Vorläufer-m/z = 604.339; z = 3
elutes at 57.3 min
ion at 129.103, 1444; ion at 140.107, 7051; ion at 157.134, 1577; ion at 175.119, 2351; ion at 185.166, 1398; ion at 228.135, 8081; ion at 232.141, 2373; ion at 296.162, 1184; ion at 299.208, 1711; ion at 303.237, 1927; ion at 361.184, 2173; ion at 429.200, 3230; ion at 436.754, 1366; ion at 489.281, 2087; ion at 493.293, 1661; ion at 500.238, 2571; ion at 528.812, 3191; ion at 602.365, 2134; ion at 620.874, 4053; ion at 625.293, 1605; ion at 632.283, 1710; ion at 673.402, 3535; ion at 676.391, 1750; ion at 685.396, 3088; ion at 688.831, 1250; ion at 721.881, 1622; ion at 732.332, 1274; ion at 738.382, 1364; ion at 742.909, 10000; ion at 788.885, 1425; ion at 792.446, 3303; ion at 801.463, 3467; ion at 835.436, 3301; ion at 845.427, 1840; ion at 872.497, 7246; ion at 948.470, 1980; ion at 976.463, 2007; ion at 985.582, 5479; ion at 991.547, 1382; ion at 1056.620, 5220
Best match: GGLVDEK[Propionyl]ALAQALKEGR
Match confidence: 0.90
Competing matches: none found
Modified residues: propionylation on K7 | Chemical formula: C78H135N23O26 | Monoisotopic mass: 1809.9949 Da | Bonds covered: 14 of 16 | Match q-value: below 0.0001 | Stretches of unproven order: G1-L3
Peak labels: 742.909 = y13++, 228.135 = b3, 872.497 = y8, 985.582 = y9, 1056.620 = y10, 620.874 = y11++, 673.402 = y6, 801.463 = y7, 792.446 = y14++, 429.200 = internal DEK[Propionyl], 528.812 = y10++, 685.396 = y12++, 500.238 = internal DEK[Propionyl]A, 232.141 = y2, 175.119 = y1, 361.184 = y3, 602.365 = y5, 489.281 = y4, 676.391 = y12-H2O++, 493.293 = y9++, 436.754 = y8++

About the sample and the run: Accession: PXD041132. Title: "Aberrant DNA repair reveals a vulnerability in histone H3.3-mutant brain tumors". Sampled organism(s): Homo sapiens. Sample details: strain: U2OS; material: cells (histone gel bands from total extract). The proteins had been digested by trypsin. For these measurements the instrument was Q Exactive HF and fragmentation was done by HCD.